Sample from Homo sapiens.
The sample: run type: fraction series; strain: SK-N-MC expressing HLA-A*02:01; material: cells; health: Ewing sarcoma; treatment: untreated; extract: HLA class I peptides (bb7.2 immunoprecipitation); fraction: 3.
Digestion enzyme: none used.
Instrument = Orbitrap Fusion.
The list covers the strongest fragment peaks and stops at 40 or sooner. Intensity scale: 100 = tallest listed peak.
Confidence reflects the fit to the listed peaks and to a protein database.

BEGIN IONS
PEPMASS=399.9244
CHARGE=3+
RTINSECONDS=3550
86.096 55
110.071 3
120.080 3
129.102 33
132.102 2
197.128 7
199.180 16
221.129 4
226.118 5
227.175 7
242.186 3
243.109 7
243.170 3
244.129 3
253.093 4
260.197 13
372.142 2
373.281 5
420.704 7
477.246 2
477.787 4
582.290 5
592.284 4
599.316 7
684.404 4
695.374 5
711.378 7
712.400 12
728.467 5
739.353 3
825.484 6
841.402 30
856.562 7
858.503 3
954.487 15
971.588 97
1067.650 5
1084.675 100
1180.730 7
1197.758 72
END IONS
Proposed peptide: ILDKNQIIKL
Probability: 99%
PTMs: none
Molecular formula: C55H100N14O15
Precursor error: +1.8 ppm
Share of listed intensity explained: 74%
Bond coverage: 8 of 9
Taxon: Homo sapiens
Observed mass: 1196.751 Da
Labelled peaks: 86.096: imm(L/I) | 132.102: y1 | 199.180: a2 | 227.175: b2 | 242.186: y2-H2O | 243.109: int. NQ | 243.170: y2-NH3 | 244.129: int. DK | 260.197: y2 | 373.281: y3 | 477.787: y8-NH3(2+) | 684.404: a6 | 695.374: b6-NH3 | 712.400: b6 | 728.467: y6 | 825.484: b7 | 856.562: y7 | 971.588: y8 | 1067.650: y9-NH3 | 1084.675: y9 | 1197.758: precursor